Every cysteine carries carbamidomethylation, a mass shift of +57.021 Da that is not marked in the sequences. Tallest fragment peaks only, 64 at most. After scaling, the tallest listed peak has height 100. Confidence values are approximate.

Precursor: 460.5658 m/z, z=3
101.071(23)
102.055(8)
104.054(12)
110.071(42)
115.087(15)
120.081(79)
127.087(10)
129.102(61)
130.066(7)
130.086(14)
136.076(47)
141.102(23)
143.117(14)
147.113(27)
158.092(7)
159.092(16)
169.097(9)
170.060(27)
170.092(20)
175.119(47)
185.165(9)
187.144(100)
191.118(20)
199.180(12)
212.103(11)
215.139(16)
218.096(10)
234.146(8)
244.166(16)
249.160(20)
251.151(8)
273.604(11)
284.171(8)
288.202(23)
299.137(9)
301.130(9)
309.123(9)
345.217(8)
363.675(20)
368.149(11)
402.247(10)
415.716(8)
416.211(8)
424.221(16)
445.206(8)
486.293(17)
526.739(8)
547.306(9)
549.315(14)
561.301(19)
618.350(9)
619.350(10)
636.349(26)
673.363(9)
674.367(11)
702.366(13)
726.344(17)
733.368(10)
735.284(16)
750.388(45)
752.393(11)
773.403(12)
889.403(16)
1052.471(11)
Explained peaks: 102.055: imm E | 110.071: imm H | 129.102: y1-H2O | 130.086: y1-NH3 | 136.076: imm Y | 147.113: y1 | 187.144: a2 | 215.139: b2 | 244.166: y2 | 345.217: y3 | 363.675: y6++ | 445.206: y7++ | 526.739: y8++ | 726.344: y6 | 773.403: b6-H2O | 889.403: y7 | 1052.471: y8
Suggested sequence: TLIYYHEDTPK (high)
Formula: C64H94N14O20; Precursor mass error: -0.9 ppm; Share of listed intensity explained: 37%; Cleavages seen: 7 of 10; Source protein: Dedicator of cytokinesis 1 (DPMN_068051, A0A9D3Z0D1); Residues: 178-188; Species: Dreissena polymorpha; Neutral mass: 1378.676 Da
Likely co-fragmented peptide: APNSFNLR [z=2] - 169.097: b2 | 175.119: y1 | 288.202: y2 | 402.247: y3 | 549.315: y4 | 636.349: y5 | 750.388: y6

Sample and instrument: The sample is from Dreissena polymorpha. The proteins underwent trypsin digestion. Which instrument? Q Exactive.